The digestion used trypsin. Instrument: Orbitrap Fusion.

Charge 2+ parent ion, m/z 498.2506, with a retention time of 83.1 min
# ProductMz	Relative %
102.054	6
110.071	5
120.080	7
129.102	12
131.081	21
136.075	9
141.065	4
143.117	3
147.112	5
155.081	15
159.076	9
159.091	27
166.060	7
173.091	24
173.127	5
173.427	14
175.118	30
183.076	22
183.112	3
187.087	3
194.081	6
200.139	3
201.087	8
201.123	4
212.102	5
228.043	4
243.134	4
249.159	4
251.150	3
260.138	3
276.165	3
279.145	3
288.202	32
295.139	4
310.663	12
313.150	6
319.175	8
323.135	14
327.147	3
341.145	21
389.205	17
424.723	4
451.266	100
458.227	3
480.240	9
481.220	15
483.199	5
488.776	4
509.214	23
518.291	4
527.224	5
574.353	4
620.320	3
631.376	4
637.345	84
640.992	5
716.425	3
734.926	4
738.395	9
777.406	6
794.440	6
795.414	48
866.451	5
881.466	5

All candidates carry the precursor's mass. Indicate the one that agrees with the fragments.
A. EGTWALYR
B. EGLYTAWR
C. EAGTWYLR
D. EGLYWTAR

C = EAGTWYLR. b and y ions matched in the spectrum: 3 for A, 2 for B, 9 for C and 2 for D.

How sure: confident
Peak annotations:
| m/z | ion |
|---|---|
| 175.118 | y1 |
| 288.202 | y2 |
| 451.266 | y3 |
| 637.345 | y4 |
| 319.175 | y4++ |
| 738.395 | y5 |
| 795.414 | y6 |
| 866.451 | y7 |
| 201.087 | b2 |
| 620.320 | y4-NH3 |
| 310.663 | y4-NH3++ |
| 777.406 | y6-H2O |
| 389.205 | y6-H2O++ |
| 424.723 | y7-H2O++ |
| 183.076 | b2-H2O |
| 341.145 | b4-H2O |
| 527.224 | b5-H2O |
| 102.054 | a1 |
| 173.091 | a2 |
| 131.081 | GT-CO internal |
| 141.065 | GT-H2O internal |
| 159.076 | GT internal |
| 136.075 | imm(Y) |
| 159.091 | imm(W) |